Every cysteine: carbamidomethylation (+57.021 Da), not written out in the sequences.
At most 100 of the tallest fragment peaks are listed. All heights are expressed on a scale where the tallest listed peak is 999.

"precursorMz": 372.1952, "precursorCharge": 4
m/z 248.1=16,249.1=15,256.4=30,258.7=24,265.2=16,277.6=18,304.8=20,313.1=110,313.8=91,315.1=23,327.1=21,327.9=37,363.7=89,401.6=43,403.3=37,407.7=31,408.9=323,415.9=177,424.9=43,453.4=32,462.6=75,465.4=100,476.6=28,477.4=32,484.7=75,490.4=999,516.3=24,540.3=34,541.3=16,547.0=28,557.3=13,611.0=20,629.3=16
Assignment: QHQYIYHIGQAK
Match probability: 99%
Modifications: none | Calculated mass: 1484.7524 Da | Share of listed intensity explained: 22% | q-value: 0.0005 | Taxon: Staphylococcus aureus | Stretches of unproven order: Q1-H2, Y6-H7, G9-K12
Fragment assignments:
ion	m/z
y(4)	403.3
y(7)²⁺	408.9
y(8)²⁺	465.4
y(5)	516.3
b(4)-NH3	540.3
b(4)-NH3+i	541.3
y(9)²⁺	547.0
y(10)²⁺	611.0

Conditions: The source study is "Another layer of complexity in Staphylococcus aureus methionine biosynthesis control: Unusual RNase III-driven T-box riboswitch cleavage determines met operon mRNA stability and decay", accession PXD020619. organism=Staphylococcus aureus subsp. aureus str. Newman. Sample details: strain: Newman; material: cells; medium: chemically defined medium without methionine; treatment: methionine addition after methionine deprivation; dose: 10 mM methionine. Protein cleavage by trypsin. Fragment masses are of low resolution, good to about 0.5 m/z.